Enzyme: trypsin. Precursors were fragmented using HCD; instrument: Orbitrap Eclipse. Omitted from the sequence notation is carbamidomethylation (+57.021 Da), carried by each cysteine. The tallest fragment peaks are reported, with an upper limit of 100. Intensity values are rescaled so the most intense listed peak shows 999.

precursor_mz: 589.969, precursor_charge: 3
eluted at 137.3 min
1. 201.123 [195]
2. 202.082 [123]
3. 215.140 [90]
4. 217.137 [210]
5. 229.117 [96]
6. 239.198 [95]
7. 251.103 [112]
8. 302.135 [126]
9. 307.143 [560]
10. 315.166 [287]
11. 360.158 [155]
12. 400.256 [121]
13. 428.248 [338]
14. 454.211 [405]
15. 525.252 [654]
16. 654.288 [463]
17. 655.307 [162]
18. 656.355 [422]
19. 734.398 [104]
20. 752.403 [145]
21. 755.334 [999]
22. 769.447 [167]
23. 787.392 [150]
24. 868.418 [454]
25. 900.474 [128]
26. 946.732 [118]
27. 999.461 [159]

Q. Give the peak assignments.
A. {"201.123": "b2", "202.082": "int. SN", "215.140": "int. IT", "229.117": "int. ID", "302.135": "int. TEA", "307.143": "y2", "315.166": "b3", "360.158": "int. DIM", "400.256": "a4", "428.248": "b4", "454.211": "y3", "525.252": "y4", "654.288": "y5", "656.355": "b6", "755.334": "y6", "769.447": "b7", "868.418": "y7", "900.474": "b8", "999.461": "y8"}

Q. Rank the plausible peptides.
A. ISNLIDIMITEAFCK
Conf.: 0.99

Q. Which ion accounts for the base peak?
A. That peak, m/z 755.334, is y6: the last 6 residues (TEAFCK), charge 1+.

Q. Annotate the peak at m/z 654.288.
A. The peak at m/z 654.288 belongs to y5, i.e. the last 5 residues (EAFCK), charge 1+.

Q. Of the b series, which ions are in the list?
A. b2, b3, b4, b6, b7 and b8.